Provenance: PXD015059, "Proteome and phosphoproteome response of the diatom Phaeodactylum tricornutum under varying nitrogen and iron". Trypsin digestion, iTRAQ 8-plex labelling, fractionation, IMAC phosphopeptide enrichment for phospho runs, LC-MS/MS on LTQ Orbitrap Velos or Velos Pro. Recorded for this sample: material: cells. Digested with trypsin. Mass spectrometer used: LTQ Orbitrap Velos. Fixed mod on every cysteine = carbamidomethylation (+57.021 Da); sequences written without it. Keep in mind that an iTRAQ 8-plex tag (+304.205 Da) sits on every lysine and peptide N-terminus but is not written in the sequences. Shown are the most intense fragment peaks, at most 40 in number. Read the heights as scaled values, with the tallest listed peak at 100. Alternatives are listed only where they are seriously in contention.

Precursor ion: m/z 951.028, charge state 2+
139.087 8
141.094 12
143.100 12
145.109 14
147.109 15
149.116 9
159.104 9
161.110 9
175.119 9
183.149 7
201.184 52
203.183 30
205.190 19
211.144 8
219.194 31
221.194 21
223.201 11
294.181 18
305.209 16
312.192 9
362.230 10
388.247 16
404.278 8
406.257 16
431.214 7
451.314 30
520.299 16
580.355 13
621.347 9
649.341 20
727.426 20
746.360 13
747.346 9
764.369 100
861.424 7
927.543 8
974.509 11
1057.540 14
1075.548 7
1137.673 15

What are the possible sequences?
  TNEDPLTVFEK | almost certain, 99%

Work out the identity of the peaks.
183.15 (int. PL-CO); 211.14 (int. PL); 294.18 (int. PLT-H2O); 305.21 (intact tag); 312.19 (int. PLT); 406.26 (b1); 451.31 (y1); 520.30 (b2); 580.36 (y2); 621.35 (a3); 649.34 (b3); 727.43 (y3); 746.36 (b4-H2O); 747.35 (b4-NH3); 764.37 (b4); 861.42 (b5); 927.54 (y5); 974.51 (b6); 1057.54 (b7-H2O); 1075.55 (b7); 1137.67 (y7)